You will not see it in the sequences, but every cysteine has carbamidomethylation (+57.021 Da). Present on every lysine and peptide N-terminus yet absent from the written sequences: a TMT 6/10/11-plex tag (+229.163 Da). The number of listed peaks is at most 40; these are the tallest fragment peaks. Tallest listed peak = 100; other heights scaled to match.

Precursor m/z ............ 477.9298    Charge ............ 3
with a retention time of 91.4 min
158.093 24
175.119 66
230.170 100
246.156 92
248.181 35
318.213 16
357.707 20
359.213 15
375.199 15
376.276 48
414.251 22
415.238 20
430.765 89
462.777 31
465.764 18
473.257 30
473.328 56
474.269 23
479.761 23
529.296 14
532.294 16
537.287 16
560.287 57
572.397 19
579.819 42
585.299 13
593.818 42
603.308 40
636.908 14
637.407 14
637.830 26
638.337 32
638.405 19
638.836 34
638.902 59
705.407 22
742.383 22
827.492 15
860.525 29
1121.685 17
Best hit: ENSLREVEAR
Match confidence: 0.99
Other candidates: none close
Modifications: only the fixed ones; Elemental formula: C56[13C]4H103N18[15N]O21; Error: -0.3 ppm; Backbone bonds with an ion: 8 of 9; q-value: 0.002; Organism: Homo sapiens; Residues the ladder does not order: L4-R5
Fragment assignments: 158.09 is y1-NH3 | 175.12 is y1 | 230.17 is cleaved tag | 246.16 is y2 | 359.21 is b1 | 375.20 is y3 | 415.24 is b5++ | 473.26 is b2 | 474.27 is y4 | 479.76 is b6++ | 529.30 is b7++ | 532.29 is a3 | 537.29 is y9++ | 560.29 is b3 | 585.30 is y5-H2O | 593.82 is b8++ | 603.31 is y5 | 742.38 is y6-NH3

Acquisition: The origin of the sample is Homo sapiens. Sample details: material: lung tissue; clinical group: never-smoker lung adenocarcinoma without EGFR or ALK alteration; extract: tryptic peptides, high-pH reversed-phase fraction, global proteome; fraction: 11. enzyme=trypsin. Peptides were fragmented with HCD and the spectra were recorded on Q Exactive.